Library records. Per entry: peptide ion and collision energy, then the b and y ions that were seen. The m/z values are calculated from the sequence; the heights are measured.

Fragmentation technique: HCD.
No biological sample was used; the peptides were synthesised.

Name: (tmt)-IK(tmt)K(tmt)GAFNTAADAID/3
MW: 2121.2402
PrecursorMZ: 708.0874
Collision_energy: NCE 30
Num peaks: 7
247.129 363 y2
723.974 45 b7²⁺
774.497 91 b8²⁺
810.016 182 b9²⁺
845.535 136 b10²⁺
903.048 772 b11²⁺
938.567 999 b12²⁺

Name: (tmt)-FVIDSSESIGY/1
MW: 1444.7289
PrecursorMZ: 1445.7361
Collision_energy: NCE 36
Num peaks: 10
377.239 969 b1
476.307 899 b2
589.391 300 b3
704.418 999 b4
791.450 260 b5
878.482 180 b6
1007.525 340 b7
1094.557 240 b8
1207.641 20 b9
1264.662 10 b10

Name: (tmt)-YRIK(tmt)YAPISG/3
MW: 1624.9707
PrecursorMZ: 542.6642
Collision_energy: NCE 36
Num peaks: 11
163.071 999 y2
275.171 71 b2²⁺
373.208 285 y4
444.245 48 y5
510.342 143 b4²⁺
549.335 119 b2
591.874 214 b5²⁺
617.379 71 y9²⁺
627.392 690 b6²⁺
675.919 523 b7²⁺
732.461 595 b8²⁺

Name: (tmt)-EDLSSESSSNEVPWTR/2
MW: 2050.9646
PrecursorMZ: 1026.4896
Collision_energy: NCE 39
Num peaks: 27
175.119 280 y1
276.167 70 y2
359.213 260 b1
462.246 30 y3
474.240 999 b2
559.299 529 y4
587.324 200 b3
658.367 280 y5
674.356 160 b4
761.388 90 b5
787.410 30 y6
890.430 140 b6
901.453 30 y7
977.462 80 b7
988.485 40 y8
1064.495 40 b8
1075.517 40 y9
1151.526 30 b9
1162.549 100 y10
1265.569 50 b10
1291.591 30 y11
1378.623 40 y12
1394.612 120 b11
1465.655 80 y13
1493.680 40 b12
1578.740 90 y14
1693.766 30 y15

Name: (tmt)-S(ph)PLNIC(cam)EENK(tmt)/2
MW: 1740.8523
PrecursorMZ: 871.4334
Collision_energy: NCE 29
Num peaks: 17
376.276 200 y1
397.169 999 b1
454.721 10 y5²⁺
490.319 180 y2
607.305 80 b3
619.361 170 y3
673.353 90 y9²⁺
721.348 130 b4
748.404 120 y4
834.432 70 b5
908.435 320 y5
1021.519 160 y6
1123.506 20 b7
1135.562 170 y7
1248.646 30 y8
1252.548 20 b8
1345.698 749 y9

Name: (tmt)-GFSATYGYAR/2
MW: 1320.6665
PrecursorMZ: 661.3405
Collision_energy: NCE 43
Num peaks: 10
175.119 999 y1
287.192 400 b1
434.260 260 b2
521.292 240 b3
592.329 500 b4
629.304 160 y5
693.377 569 b5
856.440 230 b6
888.421 150 y8
913.462 480 b7

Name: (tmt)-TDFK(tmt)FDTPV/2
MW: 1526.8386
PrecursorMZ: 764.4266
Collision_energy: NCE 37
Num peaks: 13
215.139 170 y2
316.187 20 y3
331.218 40 b1
446.245 190 b2
475.789 50 b4²⁺
549.323 40 b5²⁺
593.313 30 b3
606.837 999 b6²⁺
657.361 130 b7²⁺
705.887 20 b8²⁺
1082.608 30 y7
1197.635 10 y8
1212.667 30 b6

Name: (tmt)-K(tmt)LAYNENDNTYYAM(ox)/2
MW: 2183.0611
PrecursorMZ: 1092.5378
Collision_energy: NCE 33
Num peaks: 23
166.053 410 y1
237.090 460 y2
400.154 230 y3
563.217 70 y4
587.428 210 b1
646.374 120 b7²⁺
664.265 10 y5
700.512 130 b2
703.888 809 b8²⁺
760.909 709 b9²⁺
771.549 170 b3
811.433 999 b10²⁺
892.965 450 b11²⁺
934.613 110 b4
974.496 200 b12²⁺
1010.015 90 b13²⁺
1048.656 90 b5
1177.698 80 b6
1291.741 60 b7
1406.768 80 b8
1520.811 60 b9
1621.859 30 b10
1784.922 20 b11